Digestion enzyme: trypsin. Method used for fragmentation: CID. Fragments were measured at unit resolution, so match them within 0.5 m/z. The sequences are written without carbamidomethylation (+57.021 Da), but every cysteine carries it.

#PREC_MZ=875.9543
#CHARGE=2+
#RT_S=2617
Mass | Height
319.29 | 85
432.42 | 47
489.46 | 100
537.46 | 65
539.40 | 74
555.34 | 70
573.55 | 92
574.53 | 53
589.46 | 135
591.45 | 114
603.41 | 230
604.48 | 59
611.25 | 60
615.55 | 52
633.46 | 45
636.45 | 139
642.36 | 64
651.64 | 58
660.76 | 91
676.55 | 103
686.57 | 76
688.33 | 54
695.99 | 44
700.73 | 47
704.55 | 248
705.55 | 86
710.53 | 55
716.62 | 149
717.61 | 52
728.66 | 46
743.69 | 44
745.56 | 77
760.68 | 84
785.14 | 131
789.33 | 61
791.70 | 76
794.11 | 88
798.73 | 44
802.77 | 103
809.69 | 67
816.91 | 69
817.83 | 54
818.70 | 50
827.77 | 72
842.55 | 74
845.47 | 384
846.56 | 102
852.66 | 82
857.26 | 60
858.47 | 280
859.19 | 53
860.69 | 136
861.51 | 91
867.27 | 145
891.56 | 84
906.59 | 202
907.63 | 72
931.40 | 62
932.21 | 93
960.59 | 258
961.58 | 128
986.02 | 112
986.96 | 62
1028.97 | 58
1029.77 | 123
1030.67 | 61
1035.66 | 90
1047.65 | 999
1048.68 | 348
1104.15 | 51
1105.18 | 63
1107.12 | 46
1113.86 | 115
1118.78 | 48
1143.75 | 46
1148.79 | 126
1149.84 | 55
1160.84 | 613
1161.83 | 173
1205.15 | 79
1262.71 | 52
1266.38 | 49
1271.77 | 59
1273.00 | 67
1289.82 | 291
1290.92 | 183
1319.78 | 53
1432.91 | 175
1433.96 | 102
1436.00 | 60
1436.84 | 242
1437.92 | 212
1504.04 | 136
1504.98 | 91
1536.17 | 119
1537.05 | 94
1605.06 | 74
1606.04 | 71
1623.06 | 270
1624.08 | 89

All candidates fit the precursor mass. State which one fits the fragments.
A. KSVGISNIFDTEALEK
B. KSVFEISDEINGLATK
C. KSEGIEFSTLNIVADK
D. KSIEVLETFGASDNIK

Final answer: B, KSVFEISDEINGLATK. Matched fragment ions of the b and y series: 9 for A, 27 for B, 12 for C and 9 for D.

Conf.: 90%
Fragment annotation: {"y3": 319.29, "y4": 432.42, "y5": 489.46, "b5-H2O": 573.55, "b5": 591.45, "y6": 603.41, "y6 M+1": 604.48, "a6": 676.55, "b6-H2O": 686.57, "b6": 704.55, "b6 M+1": 705.55, "y7": 716.62, "y7 M+1": 717.61, "b7": 791.70, "y8": 845.47, "y8 M+1": 846.56, "prec-H2O++": 867.27, "b8": 906.59, "b8 M+1": 907.63, "y9": 960.59, "y9 M+1": 961.58, "b9": 1035.66, "y10": 1047.65, "y10 M+1": 1048.68, "y11-NH3": 1143.75, "b10": 1148.79, "b10 M+1": 1149.84, "y11": 1160.84, "y11 M+1": 1161.83, "b11": 1262.71, "y12-H2O": 1271.77, "y12": 1289.82, "y12 M+1": 1290.92, "b12": 1319.78, "b13": 1432.91, "b13 M+1": 1433.96, "y13": 1436.84, "y13 M+1": 1437.92, "b14": 1504.04, "b14 M+1": 1504.98, "y15": 1623.06, "y15 M+1": 1624.08}